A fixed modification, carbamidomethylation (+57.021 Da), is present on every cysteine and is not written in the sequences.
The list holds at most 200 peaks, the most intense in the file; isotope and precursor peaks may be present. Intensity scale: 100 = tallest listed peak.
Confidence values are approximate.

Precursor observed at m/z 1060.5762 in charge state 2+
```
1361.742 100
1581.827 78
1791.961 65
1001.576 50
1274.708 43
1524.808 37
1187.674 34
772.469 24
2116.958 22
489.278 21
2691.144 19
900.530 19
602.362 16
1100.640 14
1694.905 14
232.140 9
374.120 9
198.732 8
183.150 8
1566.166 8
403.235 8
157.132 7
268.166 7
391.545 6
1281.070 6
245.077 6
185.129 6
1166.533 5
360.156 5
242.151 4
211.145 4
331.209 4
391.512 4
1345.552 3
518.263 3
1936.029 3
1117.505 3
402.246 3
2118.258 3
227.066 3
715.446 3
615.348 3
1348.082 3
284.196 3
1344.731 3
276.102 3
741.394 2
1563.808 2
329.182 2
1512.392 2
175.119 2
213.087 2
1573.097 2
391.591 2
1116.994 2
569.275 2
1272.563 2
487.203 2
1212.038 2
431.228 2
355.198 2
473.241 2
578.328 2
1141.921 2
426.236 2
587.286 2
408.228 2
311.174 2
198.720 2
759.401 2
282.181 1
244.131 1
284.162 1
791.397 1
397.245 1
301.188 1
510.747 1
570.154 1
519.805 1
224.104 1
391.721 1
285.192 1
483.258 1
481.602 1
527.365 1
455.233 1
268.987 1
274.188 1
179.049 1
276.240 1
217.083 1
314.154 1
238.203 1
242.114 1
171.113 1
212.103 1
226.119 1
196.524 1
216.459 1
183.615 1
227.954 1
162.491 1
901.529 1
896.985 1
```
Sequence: AIGSPLGYSSSVTQGIISAVGR
Certainty: 99%
Calculated mass: 2119.1273 Da | Precursor mass error: +5.0 ppm | Explained intensity: 76% | Bonds covered: 20 of 21 | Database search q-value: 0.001 | Source protein: Do family serine endopeptidase (FUT82_02860, A0A0B7GXS8) | Residues: 205-226 | Peptide ends: one end was not made by the enzyme | Order not fixed by the main ion series: A1-I2
Labelled peaks:
- 1361.742: y14
- 1581.827: y16
- 1791.961: y18
- 1001.576: y10
- 1274.708: y13
- 1524.808: y15
- 1187.674: y12
- 772.469: y8
- 489.278: y5
- 900.530: y9
- 602.362: y6
- 1100.640: y11
- 1694.905: y17
- 232.140: y2
- 183.150: internal PL-28
- 157.132: a2
- 268.166: internal PLG
- 185.129: b2
- 242.151: b3
- 211.145: internal PL
- 331.209: y3
- 518.263: internal PLGYS
- 1936.029: y20
- 402.246: y4
- 715.446: y7
- 284.196: internal GII
- 741.394: b8-18
- 1563.808: y16-18
- 329.182: b4
- 175.119: y1
- 431.228: internal PLGY
- 355.198: internal IGSP
- 578.328: b7-18
- 426.236: b5
- 408.228: b5-18
- 311.174: b4-18
- 759.401: b8
- 301.188: a4
- 224.104: internal GSP-18
- 242.114: internal GSP
- 171.113: internal IG
- 901.529: y9 iso1

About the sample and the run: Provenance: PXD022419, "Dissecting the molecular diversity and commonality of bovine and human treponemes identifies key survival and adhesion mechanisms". Sample conditions: organism: Treponema phagedenis; material: cell pellet. Enzymatic digestion was performed using trypsin. The instrument was Q Exactive.